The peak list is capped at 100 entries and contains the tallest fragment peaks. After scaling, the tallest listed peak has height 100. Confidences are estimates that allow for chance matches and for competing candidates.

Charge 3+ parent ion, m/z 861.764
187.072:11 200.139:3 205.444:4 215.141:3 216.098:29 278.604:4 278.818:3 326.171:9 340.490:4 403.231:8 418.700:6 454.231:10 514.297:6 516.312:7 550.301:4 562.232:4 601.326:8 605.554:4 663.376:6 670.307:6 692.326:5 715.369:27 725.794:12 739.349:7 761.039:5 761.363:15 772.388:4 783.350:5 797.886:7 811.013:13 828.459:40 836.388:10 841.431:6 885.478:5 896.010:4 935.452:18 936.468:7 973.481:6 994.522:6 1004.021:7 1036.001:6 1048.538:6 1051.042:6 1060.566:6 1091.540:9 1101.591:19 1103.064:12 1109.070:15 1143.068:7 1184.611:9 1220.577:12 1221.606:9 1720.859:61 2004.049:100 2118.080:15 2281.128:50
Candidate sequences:
  TNYSNPPTH[Carbamidomethyl]GASVVSSVLNSPELR 35%
Fragment annotation:
- 514.297: y4
- 601.326: y5
- 715.369: y6
- 828.459: y7
- 1101.591: y10
- 2004.049: y19
- 2118.080: y20
- 1103.064: y21^2
- 1184.611: y22^2
- 216.098: b2
- 692.326: b13^2
- 1051.042: y20-NH3^2
- 562.232: b5-H2O

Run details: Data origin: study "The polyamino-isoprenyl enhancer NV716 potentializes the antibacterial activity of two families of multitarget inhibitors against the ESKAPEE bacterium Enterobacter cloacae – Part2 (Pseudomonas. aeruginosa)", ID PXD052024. Organism of origin: Pseudomonas aeruginosa BWHPSA046. The sample: strain: PAO1; material: total cell lysate; extract: streptavidin enrichment of desthiobiotin-clicked proteins. The proteins underwent trypsin digestion. Instrument of acquisition: Q Exactive Plus. Peaks come from MaxQuant's processed lists, in which most multiply charged fragments are given as 1+.